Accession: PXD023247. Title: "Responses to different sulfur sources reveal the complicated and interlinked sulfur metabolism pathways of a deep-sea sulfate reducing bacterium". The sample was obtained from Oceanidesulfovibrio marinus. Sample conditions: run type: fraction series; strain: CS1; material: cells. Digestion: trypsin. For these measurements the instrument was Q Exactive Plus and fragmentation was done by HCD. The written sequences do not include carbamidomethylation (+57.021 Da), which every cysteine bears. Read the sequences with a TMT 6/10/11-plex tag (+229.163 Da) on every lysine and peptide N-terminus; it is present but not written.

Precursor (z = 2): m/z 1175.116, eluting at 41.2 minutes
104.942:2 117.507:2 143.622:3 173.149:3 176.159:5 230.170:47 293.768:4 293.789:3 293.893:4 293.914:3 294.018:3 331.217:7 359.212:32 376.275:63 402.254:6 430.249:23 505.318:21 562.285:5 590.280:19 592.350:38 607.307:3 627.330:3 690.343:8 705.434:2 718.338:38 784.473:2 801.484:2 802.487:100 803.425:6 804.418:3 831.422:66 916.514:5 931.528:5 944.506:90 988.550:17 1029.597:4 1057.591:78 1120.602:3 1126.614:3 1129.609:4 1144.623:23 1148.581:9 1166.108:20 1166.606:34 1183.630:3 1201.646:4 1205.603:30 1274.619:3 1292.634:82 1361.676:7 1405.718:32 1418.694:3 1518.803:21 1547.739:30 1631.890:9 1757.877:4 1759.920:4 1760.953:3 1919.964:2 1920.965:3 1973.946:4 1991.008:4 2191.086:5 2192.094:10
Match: EACQLLISGCGEPLSEK
Chance of being right: 0.99
Chemical formula: C94[13C]8H171N23[15N]2O33S2
Monoisotopic mass: 2348.2122 Da
Backbone bonds with an ion: 16 of 16
Protein match: Lactate utilization protein (DQK91_10510, A0A6P1ZIQ6)
What each peak is:
- 230.170: whole tag
- 331.217: a1
- 359.212: b1
- 376.275: y1
- 402.254: a2
- 430.249: b2
- 505.318: y2
- 562.285: a3
- 590.280: b3
- 592.350: y3
- 690.343: a4
- 705.434: y4
- 718.338: b4
- 784.473: y5-H2O
- 802.487: y5
- 803.425: a5
- 831.422: b5
- 916.514: a6
- 931.528: y6
- 944.506: b6
- 988.550: y7
- 1029.597: a7
- 1057.591: b7
- 1126.614: b8-H2O
- 1144.623: b8
- 1148.581: y8
- 1166.108: prec-H2O++
- 1166.606: prec-NH3++
- 1183.630: b9-H2O
- 1201.646: b9
- 1205.603: y9
- 1274.619: y10-H2O
- 1292.634: y10
- 1361.676: b10
- 1405.718: y11
- 1418.694: b11
- 1518.803: y12
- 1547.739: b12
- 1631.890: y13
- 1757.877: b14
- 1919.964: y15
- 1920.965: y15 13C
- 1973.946: b16
- 1991.008: y16